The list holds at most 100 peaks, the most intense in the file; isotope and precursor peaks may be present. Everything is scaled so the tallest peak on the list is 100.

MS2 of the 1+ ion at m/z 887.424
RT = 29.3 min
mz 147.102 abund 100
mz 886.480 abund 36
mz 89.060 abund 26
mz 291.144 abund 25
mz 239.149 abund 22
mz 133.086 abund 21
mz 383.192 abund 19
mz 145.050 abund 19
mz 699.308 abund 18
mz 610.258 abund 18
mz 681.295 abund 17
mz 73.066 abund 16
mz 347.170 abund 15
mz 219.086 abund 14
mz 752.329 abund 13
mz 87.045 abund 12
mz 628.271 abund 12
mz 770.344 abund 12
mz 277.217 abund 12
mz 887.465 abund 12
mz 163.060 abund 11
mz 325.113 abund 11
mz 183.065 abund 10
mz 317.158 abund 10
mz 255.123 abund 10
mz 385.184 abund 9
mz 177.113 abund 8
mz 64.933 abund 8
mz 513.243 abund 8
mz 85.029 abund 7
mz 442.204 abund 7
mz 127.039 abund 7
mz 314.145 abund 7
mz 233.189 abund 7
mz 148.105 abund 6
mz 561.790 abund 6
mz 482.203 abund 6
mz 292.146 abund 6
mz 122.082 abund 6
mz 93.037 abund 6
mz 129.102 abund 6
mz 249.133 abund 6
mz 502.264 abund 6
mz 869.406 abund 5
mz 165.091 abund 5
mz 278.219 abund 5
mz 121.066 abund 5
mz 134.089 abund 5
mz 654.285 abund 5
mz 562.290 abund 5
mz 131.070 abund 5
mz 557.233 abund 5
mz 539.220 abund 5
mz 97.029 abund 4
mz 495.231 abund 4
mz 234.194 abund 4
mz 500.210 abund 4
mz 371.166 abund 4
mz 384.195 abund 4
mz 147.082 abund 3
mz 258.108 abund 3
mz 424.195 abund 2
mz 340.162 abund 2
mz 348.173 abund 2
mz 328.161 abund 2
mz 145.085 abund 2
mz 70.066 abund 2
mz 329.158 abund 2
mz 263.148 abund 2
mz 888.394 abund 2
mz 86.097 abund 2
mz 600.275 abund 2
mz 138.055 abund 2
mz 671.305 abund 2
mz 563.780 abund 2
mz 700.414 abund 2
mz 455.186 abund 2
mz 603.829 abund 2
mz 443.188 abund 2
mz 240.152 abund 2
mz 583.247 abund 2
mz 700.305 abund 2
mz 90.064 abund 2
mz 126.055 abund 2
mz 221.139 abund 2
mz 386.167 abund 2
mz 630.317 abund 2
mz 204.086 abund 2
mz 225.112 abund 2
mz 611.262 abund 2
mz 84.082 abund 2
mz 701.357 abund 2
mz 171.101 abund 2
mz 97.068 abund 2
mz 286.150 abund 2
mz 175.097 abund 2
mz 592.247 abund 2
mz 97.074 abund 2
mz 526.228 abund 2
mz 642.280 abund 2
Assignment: GEAGAGGGAAAV
Confidence: 0.99
PTMs: none | Elemental formula: C35H58N12O15 | Calculated mass: 886.4145 Da | Intensity explained: 18% | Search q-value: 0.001 | From protein: Myc-associated zinc finger protein (MAZ, P56270) | Precursor neutral mass: 886.417 Da | Residues whose order the peaks leave open: G1-E2, G4-A5
Marked peaks: b3 258.108, b5 386.167, b6 443.188, b7-18 482.203, b7 500.210, y7 502.264, b8-18 539.220, b8 557.233, a9 600.275, b9-18 610.258, b9-18 isotope 611.262, b9 628.271, y9 630.317, b10-18 681.295, b10 699.308, b10 isotope 700.305, y10 701.357, b11-18 752.329, b11 770.344, p-18 869.406

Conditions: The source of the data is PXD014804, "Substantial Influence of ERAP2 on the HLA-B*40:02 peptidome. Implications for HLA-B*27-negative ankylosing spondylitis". Sampled organism(s): Homo sapiens. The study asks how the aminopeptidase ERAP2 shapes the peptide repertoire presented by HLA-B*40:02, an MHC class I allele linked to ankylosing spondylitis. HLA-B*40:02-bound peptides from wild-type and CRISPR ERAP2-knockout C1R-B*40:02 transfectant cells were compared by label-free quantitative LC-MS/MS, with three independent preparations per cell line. Sample details: strain: HMy2.C1R transfected with HLA-B*40:02; material: B lymphoblastoid cells; extract: HLA class I-bound peptides (W6/32 immunoaffinity, acid elution). The workflow contained no protease digestion step. How were the spectra acquired? On Q Exactive, using HCD.